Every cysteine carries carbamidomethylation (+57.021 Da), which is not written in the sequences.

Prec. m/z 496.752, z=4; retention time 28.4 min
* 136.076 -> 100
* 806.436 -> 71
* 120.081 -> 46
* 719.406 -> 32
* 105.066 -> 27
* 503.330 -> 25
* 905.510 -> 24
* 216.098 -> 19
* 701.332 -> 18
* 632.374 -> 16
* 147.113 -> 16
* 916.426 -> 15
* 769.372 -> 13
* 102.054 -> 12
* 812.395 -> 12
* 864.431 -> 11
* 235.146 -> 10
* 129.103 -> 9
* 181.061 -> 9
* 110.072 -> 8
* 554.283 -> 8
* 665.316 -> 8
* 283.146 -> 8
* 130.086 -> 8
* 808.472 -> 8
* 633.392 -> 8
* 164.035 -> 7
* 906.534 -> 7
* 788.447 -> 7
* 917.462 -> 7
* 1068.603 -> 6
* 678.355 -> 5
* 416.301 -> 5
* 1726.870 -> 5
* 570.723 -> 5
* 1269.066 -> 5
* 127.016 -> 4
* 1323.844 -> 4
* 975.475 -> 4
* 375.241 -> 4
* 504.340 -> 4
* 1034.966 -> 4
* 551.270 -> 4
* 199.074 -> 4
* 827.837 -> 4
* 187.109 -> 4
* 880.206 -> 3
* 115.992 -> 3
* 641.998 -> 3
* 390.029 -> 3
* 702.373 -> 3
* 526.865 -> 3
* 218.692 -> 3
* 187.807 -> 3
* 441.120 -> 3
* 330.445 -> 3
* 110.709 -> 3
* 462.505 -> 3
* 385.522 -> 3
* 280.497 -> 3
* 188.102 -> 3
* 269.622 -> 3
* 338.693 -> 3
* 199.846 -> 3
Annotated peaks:
102.054 → Imm-E
120.081 → Imm-F
129.103 → y1-18
130.086 → y1-17
136.076 → Imm-Y
147.113 → y1
187.109 → internal VS
188.102 → a2
199.074 → b2-17
216.098 → b2
416.301 → y3
503.330 → y4
632.374 → y5
702.373 → y6-17
719.406 → y6
806.436 → y7
905.510 → y8
916.426 → b8
Potential peptides:
1. SQERPGNFYVSSESIRK (very high)
Bonds covered: 9 of 16
Protein: Phosphoinositide 3-kinase adapter protein 1 (PIK3AP1, Q6ZUJ8)
Location: 562-578
Organism: Homo sapiens
Observed mass: 1982.979 Da
Order not shown by the fragments: S1-Q2, E3-F8, I15-R16

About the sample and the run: Organism: Homo sapiens. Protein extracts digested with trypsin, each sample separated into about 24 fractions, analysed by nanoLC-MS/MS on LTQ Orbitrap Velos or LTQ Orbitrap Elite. Digestion: trypsin. Tandem mass spectra were obtained by HCD.